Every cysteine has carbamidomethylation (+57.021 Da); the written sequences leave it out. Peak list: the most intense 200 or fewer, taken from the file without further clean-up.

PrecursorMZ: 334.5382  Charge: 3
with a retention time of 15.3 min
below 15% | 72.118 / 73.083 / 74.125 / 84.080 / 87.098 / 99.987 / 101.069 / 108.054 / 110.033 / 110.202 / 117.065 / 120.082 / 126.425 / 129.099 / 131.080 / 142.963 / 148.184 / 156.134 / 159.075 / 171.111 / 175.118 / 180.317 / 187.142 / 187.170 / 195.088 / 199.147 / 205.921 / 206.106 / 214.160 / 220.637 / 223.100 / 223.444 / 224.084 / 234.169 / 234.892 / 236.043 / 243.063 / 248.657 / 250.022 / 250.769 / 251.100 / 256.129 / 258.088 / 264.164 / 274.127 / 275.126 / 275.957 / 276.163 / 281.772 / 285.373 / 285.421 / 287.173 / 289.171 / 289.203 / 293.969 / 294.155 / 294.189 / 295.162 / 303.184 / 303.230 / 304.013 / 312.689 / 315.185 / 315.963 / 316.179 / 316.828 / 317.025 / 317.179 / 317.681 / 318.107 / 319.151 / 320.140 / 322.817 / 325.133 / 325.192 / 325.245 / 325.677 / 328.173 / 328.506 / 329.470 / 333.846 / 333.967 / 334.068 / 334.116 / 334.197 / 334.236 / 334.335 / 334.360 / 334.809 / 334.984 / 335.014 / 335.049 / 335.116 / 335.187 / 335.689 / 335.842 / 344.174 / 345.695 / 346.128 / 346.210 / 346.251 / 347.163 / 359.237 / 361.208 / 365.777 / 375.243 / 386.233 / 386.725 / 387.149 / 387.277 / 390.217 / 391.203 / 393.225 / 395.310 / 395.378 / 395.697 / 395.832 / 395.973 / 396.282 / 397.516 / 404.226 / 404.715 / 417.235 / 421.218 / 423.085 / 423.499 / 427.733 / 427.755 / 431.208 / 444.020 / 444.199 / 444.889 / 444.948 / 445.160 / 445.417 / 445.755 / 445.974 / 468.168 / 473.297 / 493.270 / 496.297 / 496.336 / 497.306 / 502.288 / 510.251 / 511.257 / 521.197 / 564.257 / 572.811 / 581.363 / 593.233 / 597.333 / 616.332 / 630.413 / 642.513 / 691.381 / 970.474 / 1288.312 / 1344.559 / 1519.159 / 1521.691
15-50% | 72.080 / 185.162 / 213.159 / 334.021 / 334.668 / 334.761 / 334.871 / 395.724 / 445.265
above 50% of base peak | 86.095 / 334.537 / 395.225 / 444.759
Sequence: IVVGHHAIR
Probability: 0.99
Error: -0.3 ppm | Matched intensity: 44% | Bonds covered: 7 of 8 | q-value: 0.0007 | From protein: Purple acid phosphatase (L484_004299, W9S0P1) | Protein positions: 211-219 | Precursor neutral mass: 1000.593 Da
What each peak is: {"72.080": "imm V", "73.083": "imm V M+1", "86.095": "imm L/I", "87.098": "imm L/I M+1", "175.118": "y1", "185.162": "a2", "195.088": "internal-GH", "213.159": "b2", "214.160": "b2 M+1", "294.155": "internal-VGH", "317.179": "y5++", "334.537": "p+++", "345.695": "y6++", "359.237": "y3", "393.225": "internal-VVGH", "395.225": "y7++", "444.759": "y8++", "496.297": "y4", "616.332": "y5-NH3"}

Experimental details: Species sampled: Morus alba. Morus alba cell suspension cultures were elicited with methyl-beta-cyclodextrin plus methyl jasmonate to study stilbene biosynthesis. Elicited and control cultures were sampled over a time course, and label-free proteomics was run at 24, 48 and 72 hours alongside RNA-seq used to reannotate the genome. Sample details: material: suspension culture cells; extract: total protein, phenol extraction, tryptic digest. Protein digestion was performed with trypsin. How were the spectra acquired? On 6550 iFunnel Q-TOF LC/MS, using CID.